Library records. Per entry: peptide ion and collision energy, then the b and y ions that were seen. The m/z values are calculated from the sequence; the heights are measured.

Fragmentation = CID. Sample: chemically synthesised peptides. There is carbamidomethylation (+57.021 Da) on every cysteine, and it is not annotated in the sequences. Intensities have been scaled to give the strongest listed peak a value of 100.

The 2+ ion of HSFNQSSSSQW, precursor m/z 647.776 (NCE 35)
205.097	27	y1
225.098	3	b2
333.156	18	y2
351.154	1	b6++
372.167	24	b3
394.670	1	b7++
420.188	15	y3
438.186	4	b8++
481.702	8	b9++
486.210	14	b4
507.220	27	y4
545.731	33	b10++
594.252	22	y5
614.268	38	b5
681.284	23	y6
701.300	29	b6
788.332	45	b7
809.342	11	y7
875.364	33	b8
923.385	5	y8
962.396	28	b9
1070.454	2	y9
1090.455	100	b10
1157.486	1	y10

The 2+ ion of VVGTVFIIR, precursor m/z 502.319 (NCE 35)
175.119	2	y1
199.144	25	b2
256.166	2	b3
288.203	6	y2
324.216	1	y5++
357.213	9	b4
374.739	1	y6++
401.287	6	y3
403.250	1	y7++
452.784	2	y8++
456.282	15	b5
548.355	32	y4
603.350	2	b6
647.424	16	y5
716.434	3	b7
748.472	4	y6
805.493	100	y7
829.518	2	b8
904.561	2	y8

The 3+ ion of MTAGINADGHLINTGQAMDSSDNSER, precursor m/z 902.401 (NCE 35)
304.133	3	b3
304.162	3	y2
354.151	1	y6++
361.154	2	b4
391.194	6	y3
455.181	2	y8++
474.238	8	b5
484.716	2	b10++
505.237	18	y4
520.701	3	y9++
541.258	8	b11++
556.220	5	y10++
588.281	5	b6
620.249	23	y11++
620.263	23	y5
654.822	6	b13++
659.318	6	b7
699.284	17	y13++
705.346	6	b14++
707.295	32	y6
733.856	5	b15++
756.305	42	y14++
774.345	13	b8
794.328	68	y7
797.886	45	b16++
812.847	9	y15++
831.367	6	b9
833.404	92	b17++
869.389	9	y16++
898.925	1	b18++
909.354	64	y8
956.438	46	b19++
966.429	27	y18++
968.425	6	b10
999.954	21	b20++
1023.943	26	y19++
1040.395	100	y9
1081.510	13	b11
1111.432	70	y10
1158.005	10	b23++
1194.594	45	b12
1239.491	11	y11
1266.042	3	b25++
1287.578	8	y25++
1296.512	16	y12
1308.636	16	b13
1397.560	7	y13
1409.684	9	b14
1466.706	4	b15
1511.603	14	y14
1594.764	3	b16
1624.687	1	y15
1665.801	1	b17
1737.771	1	y16
1911.869	1	b19
1931.851	1	y18

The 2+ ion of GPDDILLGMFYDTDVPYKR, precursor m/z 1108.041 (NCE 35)
385.135	5	b4
466.277	7	y3
498.219	10	b5
563.330	44	y4
611.304	10	b6
652.320	49	y10++
662.398	44	y5
717.840	4	y11++
724.388	9	b7
746.350	5	y12++
777.425	9	y6
781.409	9	b8
802.893	12	y13++
859.435	21	y14++
878.473	35	y7
912.450	9	b9
915.977	28	y15++
973.490	88	y16++
993.500	26	y8
1031.004	13	y17++
1059.518	41	b10
1079.530	85	y18++
1156.563	25	y9
1303.632	30	y10
1337.608	27	b12
1434.672	21	y11
1438.656	6	b13
1491.694	100	y12
1553.683	24	b14
1604.778	43	y13
1652.751	17	b15
1717.862	22	y14
1749.804	4	b16
1830.946	1	y15
1912.867	1	b17

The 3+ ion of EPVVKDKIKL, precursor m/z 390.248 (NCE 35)
132.102	3	y1
187.144	1	y3++
227.103	1	b2
251.192	5	y4++
260.197	1	y2
277.171	1	b5++
308.705	2	y5++
326.171	1	b3
334.684	1	b6++
372.753	17	y6++
373.281	17	y3
398.732	1	b7++
422.287	13	y7++
425.239	1	b4
455.274	1	b8++
471.821	6	y8++
501.376	1	y4
519.321	100	b9++
553.334	1	b5
616.403	1	y5
668.361	1	b6
744.498	1	y6
909.540	1	b8